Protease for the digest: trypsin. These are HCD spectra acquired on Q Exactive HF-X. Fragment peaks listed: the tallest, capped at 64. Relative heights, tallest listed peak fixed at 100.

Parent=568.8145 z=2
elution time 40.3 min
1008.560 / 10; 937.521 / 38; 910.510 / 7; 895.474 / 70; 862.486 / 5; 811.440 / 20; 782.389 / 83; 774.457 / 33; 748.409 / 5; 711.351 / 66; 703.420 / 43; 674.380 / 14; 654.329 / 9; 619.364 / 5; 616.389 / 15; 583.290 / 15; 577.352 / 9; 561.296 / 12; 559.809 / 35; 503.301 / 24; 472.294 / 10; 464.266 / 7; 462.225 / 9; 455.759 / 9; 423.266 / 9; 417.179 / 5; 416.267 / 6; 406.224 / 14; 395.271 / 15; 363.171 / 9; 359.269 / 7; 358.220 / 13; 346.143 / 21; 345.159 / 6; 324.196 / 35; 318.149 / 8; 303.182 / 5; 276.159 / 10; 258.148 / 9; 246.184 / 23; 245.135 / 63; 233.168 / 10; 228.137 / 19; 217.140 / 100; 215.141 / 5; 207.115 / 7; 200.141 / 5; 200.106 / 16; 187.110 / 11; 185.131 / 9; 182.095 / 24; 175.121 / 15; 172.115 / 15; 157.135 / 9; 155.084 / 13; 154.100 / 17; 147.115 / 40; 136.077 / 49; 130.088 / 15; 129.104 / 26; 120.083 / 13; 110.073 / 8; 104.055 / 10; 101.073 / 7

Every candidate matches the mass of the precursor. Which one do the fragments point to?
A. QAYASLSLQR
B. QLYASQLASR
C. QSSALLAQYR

Candidate A.

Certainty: near certain
Labelled peaks:
mz,ion
101.07,a1
136.08,Imm-Y
175.12,y1
182.10,b2-H2O
200.11,b2
303.18,y2
345.16,b3-H2O
346.14,b3-NH3
363.17,b3
416.27,y3
417.18,b4-NH3
503.30,y4
559.81,p-H2O++
616.39,y5
703.42,y6
774.46,y7
937.52,y8
1008.56,y9